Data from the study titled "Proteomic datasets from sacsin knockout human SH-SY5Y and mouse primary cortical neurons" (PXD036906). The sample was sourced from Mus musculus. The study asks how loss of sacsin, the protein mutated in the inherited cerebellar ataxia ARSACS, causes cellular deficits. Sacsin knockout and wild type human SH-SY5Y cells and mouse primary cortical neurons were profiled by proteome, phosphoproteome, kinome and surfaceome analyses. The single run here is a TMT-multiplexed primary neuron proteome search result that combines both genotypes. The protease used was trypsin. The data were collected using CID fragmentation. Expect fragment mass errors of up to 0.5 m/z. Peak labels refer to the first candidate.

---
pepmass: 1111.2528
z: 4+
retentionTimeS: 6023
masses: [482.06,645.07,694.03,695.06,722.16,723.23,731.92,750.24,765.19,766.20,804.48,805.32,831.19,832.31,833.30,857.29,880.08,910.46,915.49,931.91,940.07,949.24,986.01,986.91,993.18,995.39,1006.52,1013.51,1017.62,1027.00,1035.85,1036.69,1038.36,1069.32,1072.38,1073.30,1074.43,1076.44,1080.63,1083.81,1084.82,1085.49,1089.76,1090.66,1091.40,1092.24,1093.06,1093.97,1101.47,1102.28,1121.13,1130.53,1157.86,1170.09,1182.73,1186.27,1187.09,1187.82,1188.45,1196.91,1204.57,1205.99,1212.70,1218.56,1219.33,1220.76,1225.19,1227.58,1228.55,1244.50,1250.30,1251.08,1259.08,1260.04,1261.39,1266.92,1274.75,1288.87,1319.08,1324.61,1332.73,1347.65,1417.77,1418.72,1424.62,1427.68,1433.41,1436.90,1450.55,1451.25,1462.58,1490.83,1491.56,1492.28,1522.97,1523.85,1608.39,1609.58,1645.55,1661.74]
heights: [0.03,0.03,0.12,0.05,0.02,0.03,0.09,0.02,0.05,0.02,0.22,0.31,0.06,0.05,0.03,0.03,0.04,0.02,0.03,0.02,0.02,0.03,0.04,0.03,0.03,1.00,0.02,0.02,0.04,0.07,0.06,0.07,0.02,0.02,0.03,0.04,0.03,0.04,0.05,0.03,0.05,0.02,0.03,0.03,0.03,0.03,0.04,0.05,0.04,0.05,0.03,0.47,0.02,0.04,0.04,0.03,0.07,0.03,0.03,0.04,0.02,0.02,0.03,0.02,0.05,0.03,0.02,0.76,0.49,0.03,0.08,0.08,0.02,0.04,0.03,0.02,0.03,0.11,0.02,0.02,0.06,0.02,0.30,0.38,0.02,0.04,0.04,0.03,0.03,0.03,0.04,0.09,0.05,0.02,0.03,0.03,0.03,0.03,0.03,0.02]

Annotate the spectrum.
482.06 y4+, 694.03 y6+ +PD, 765.19 y7+ +A, 880.08 y8+ +D, 993.18 y9+ +L, 1608.39 y15+, 805.32 y15++, 995.39 y19++, 1288.87 y25++, 1490.83 y29++, 645.07 b4+, 831.19 b5+ +W, 1462.58 b11+, 731.92 b11++, 1227.58 b21++, 1417.77 b25++, 1251.08 y24-H2O++, 695.06 y6+ iso1, 766.20 y7+ iso1, 1609.58 y15+ iso1

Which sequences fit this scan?
[+229.1629]-ATGWWSSDDNLDSDSGFLGGRPPGEPGGPFC[+57.0215]LDAPDGSYR
Match probability: 99%
Not ruled out: none found

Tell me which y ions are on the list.
y4, y6, y7, y8, y9, y15, y19, y25 and y29.